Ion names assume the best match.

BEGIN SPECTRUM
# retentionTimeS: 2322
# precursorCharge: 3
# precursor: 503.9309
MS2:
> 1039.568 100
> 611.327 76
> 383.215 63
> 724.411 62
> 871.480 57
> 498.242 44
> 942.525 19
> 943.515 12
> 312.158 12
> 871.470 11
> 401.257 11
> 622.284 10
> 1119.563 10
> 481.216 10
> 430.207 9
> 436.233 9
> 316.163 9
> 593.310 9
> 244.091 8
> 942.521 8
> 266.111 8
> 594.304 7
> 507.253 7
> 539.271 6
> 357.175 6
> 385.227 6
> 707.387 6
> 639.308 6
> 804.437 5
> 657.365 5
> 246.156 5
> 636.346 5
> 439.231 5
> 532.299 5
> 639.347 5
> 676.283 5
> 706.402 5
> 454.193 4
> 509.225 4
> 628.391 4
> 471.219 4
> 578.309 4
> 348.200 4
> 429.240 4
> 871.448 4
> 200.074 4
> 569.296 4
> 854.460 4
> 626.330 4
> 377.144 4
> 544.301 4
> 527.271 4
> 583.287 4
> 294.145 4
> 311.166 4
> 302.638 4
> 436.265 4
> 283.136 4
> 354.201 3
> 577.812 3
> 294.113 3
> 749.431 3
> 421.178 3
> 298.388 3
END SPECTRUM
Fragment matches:
244.091 b2
246.156 y2
316.163 PAF internal
357.175 b3
383.215 y3
430.207 NPAF internal
454.193 b4-NH3
471.219 b4
481.216 y4-NH3
498.242 y4
593.310 y5-H2O
594.304 y5-NH3
611.327 y5
622.284 b6-NH3
639.308 b6
706.402 y6-H2O
707.387 y6-NH3
724.411 y6
854.460 y7-NH3
871.480 y7
942.521 y8
1039.568 y9
First choice: DQINPAFLLDHAR
How sure: confident
PTMs: none
Elemental formula: C67H104N20O20
Precursor error: -1.8 ppm
Matched intensity: 68%
Cleavages seen: 10 of 12
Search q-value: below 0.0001
Taxon: Caulobacter vibrioides

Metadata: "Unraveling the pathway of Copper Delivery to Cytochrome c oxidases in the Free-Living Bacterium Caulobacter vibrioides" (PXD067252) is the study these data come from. The material is from Caulobacter vibrioides NA1000. Sample details: strain: NA1000; material: whole cells. Digestion: trypsin. Mass spectrometer: timsTOF Pro.